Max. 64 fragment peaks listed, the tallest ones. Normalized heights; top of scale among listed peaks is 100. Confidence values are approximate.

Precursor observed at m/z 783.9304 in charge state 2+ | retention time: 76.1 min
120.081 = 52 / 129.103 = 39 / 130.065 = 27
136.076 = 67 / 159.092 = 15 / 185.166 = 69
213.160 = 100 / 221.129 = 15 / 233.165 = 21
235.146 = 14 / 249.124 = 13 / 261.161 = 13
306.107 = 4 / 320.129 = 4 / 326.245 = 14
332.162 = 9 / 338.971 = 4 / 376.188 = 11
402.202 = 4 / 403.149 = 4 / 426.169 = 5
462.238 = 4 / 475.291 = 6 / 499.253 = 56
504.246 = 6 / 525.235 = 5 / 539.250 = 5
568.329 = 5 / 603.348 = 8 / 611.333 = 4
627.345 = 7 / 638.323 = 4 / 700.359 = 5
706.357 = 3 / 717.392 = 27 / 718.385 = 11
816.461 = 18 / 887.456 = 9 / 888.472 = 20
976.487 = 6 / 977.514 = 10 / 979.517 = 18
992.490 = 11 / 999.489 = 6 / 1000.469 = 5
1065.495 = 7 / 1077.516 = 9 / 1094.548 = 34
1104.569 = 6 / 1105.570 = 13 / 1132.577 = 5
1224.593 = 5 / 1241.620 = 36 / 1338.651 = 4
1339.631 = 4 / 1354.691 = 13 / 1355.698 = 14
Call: LVIFDYVNQNTIK, probability 99%
Mods: none
Formula: C73H115N17O21
Theoretical neutral mass: 1565.8453 Da
Share of listed intensity explained: 63%
Backbone bonds with an ion: 8 of 12
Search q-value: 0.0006
Species: Plasmodium falciparum
Fragment assignments:
120.081 → F immonium
129.103 → y_1-H2O
136.076 → Y immonium
185.166 → a_2
213.160 → b_2
233.165 → internal IF-CO
261.161 → internal IF
326.245 → b_3
376.188 → internal IFD
426.169 → internal FDY
475.291 → y_4
525.235 → internal FDYV
539.250 → internal IFDY
603.348 → y_5
700.359 → y_6-NH3
717.392 → y_6
718.385 → y_12-H2O^2
816.461 → y_7
979.517 → y_8
1077.516 → y_9-NH3
1094.548 → y_9
1224.593 → y_10-NH3
1241.620 → y_10

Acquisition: The origin of the sample is Plasmodium falciparum 3D7. Conditions of this sample: strain: 3D7. Cleavage enzyme: trypsin. The peptide ions were fragmented by HCD; the mass spectrometer was Q Exactive HF-X.